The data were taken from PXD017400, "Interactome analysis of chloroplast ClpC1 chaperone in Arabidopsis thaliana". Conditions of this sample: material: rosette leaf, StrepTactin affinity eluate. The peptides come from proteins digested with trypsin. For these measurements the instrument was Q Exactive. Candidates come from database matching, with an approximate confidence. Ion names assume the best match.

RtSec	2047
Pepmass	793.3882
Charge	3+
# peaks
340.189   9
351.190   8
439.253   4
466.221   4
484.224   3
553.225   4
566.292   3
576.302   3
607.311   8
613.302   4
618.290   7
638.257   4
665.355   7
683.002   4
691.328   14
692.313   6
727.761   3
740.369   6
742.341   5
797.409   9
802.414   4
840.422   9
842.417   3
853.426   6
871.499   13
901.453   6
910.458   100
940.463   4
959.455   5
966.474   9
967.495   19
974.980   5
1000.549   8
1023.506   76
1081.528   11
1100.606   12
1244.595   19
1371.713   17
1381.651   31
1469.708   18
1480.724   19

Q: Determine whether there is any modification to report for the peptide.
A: No reportable modification.

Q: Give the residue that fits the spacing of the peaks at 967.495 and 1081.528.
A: Measured gap 114.033 versus residue mass 114.043: a match to asparagine (N).

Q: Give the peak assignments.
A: 466.221 -> y4 | 613.302 -> y5 | 742.341 -> y6 | 967.495 -> y8 | 1081.528 -> y9 | 1244.595 -> y10 | 1381.651 -> y11 | 691.328 -> y11++ | 1480.724 -> y12 | 797.409 -> y13++ | 910.458 -> y15++ | 974.980 -> y16++ | 1023.506 -> y17++ | 853.426 -> y7-NH3 | 901.453 -> y15-H2O++ | 966.474 -> y16-NH3++ | 340.189 -> internal PEI | 439.253 -> internal PEIV | 665.355 -> internal PEPEIV

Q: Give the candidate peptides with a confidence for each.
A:
* AGGFPEPEIVHYNPKEFDFGK [99%]

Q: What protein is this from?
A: Chloroplast stem-loop binding protein of 41 kDa b, chloroplastic (CSP41B, Q9SA52), residues 291 to 311; number of other genes with the same peptide: 1.